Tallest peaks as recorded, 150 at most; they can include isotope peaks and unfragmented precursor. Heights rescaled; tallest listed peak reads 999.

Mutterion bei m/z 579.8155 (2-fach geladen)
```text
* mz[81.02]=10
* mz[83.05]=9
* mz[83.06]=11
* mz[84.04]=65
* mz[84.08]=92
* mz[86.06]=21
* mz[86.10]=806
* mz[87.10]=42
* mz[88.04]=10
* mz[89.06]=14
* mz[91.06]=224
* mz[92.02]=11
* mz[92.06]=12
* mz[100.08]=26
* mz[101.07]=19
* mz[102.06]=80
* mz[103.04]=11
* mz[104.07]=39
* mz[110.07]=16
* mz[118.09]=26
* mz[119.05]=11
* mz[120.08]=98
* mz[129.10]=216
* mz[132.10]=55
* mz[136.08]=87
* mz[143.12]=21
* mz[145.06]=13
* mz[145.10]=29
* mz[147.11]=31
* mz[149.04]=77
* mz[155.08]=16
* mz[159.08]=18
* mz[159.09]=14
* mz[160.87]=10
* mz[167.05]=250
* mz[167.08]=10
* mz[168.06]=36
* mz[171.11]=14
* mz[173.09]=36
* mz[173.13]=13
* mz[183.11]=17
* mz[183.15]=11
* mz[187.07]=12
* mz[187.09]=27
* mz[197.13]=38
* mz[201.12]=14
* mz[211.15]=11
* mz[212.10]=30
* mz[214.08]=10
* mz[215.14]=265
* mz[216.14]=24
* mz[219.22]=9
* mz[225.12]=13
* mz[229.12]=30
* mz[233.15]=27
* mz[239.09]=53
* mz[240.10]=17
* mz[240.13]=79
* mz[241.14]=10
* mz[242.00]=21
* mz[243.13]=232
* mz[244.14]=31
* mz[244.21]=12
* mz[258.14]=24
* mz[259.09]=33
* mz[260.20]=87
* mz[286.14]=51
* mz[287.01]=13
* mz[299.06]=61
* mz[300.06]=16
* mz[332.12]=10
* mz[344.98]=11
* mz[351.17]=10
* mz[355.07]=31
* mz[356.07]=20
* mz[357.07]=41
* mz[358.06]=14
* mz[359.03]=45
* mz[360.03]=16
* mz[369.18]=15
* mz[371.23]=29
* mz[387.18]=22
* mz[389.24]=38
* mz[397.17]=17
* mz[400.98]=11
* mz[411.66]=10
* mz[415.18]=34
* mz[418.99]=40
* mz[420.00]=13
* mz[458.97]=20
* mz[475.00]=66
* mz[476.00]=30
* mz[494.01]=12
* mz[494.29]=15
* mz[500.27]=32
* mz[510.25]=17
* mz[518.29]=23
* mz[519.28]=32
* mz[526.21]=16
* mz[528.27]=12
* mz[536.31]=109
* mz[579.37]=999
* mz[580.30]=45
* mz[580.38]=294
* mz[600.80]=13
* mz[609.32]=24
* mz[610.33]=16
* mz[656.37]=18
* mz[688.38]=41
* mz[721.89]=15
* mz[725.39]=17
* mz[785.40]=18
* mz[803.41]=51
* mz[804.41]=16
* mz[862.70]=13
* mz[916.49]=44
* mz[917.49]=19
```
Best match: LEIDGLEEKL, 0.99
Mods: none
Formula: C51H87N11O19
Theoretical neutral mass: 1157.6180 Da
Precursor mass error: -1.3 ppm
Backbone bonds with an ion: 7 of 9
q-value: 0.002
Protein match: Coiled-coil domain-containing protein 167 (CCDC167, Q9P0B6)
Residues: 13-22
Order taken from the database: L1-E2, L6-E7
Fragment matches:
  132.10 y_1
  260.20 y_2
  389.24 y_3
  688.38 y_6
  803.41 y_7
  916.49 y_8
  243.13 b_2
  528.27 b_5
  371.23 y_3-H2O
  500.27 y_4-H2O
  785.40 y_7-H2O
  225.12 b_2-H2O
  510.25 b_5-H2O
  215.14 a_2
  286.14 int. IDG
  369.18 int. EEK-H2O
  387.18 int. EEK
  415.18 int. EIDG
  84.04 imm(E-H2O)
  84.08 imm(K-NH3)
  86.10 imm(L/I)
  88.04 imm(D)
  102.06 imm(E)
  87.10 imm(L/I) isotope
  216.14 a_2 isotope
  244.14 b_2 isotope
  804.41 y_7 isotope
  917.49 y_8 isotope

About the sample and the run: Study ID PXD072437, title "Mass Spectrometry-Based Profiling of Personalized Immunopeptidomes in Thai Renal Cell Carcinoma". Derived from Homo sapiens. Recorded for this sample: material: kidney tumour tissue; clinical group: renal cell carcinoma; extract: HLA class I immunopeptides (W6/32 immunoprecipitation); fraction: 5. There was no protease digestion in this experiment. Data acquired on Q Exactive HF.